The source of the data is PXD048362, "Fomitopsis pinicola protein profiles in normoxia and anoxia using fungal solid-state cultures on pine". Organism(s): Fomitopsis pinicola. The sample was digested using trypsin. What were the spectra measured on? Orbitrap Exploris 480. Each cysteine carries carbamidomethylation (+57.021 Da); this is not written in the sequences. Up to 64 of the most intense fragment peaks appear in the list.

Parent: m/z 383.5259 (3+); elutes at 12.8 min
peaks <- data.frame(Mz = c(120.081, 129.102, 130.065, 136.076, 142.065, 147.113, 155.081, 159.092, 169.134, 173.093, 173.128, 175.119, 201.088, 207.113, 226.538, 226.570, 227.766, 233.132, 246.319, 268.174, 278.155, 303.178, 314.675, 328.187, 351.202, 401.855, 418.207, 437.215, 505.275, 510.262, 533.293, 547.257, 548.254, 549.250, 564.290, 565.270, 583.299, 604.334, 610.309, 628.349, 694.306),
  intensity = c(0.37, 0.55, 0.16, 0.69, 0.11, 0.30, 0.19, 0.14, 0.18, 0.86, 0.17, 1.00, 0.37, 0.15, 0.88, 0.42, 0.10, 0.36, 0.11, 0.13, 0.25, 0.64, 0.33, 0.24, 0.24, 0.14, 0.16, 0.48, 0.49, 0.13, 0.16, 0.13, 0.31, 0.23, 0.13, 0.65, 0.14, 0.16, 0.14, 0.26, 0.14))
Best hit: KREWMDQR 98%
Matched intensity: 19%
Residues the ladder does not order: K1-W4
Assignments: {"159.092": "imm W", "175.119": "y1+", "268.174": "b2-NH3+", "303.178": "y2+", "418.207": "y3+", "549.250": "y4+", "583.299": "b4-NH3+"}